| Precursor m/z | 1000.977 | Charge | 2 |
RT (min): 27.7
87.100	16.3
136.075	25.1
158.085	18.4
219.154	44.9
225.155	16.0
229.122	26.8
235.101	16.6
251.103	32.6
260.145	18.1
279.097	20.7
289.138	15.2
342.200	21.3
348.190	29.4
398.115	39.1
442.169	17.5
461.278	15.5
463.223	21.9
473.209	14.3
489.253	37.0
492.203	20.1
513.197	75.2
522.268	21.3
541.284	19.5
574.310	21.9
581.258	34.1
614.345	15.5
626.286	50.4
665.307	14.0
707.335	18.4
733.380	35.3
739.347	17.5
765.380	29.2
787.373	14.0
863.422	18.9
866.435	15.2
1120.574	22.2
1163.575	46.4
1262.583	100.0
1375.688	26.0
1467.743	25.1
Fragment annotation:
  765.380 y7
  1262.583 y11
  1375.688 y12 +I
  279.097 b2 +DY
  442.169 b3 +Y
  513.197 b4 +A
  626.286 b5 +L
  739.347 b6 +I
  251.103 a2
  348.190 int. YAL
  461.278 int. YALI
  136.075 imm Y
Ranking:
#1 DYYALIPDWVTTSDDVK (fairly confident)
Molecular formula: C92H133N19O31
Calculated monoisotopic mass: 1999.9415 Da
Matched intensity: 40%
Backbone bonds with an ion: 6 of 16
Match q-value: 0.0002
Protein match: Uncharacterized protein LOC102654965 (102654965, A0A7M7IKL3)
Location: 1217-1233
Taxon: Apis mellifera
Specificity: one end was not made by the enzyme

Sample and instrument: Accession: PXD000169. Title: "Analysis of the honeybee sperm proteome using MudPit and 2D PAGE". The sample material stems from Apis mellifera. Sample details: material: sperm; time: adult male, 2-3 weeks after emergence; method: MudPIT, strong cation exchange then C18, Agilent QTOF. Digestion was done with trypsin.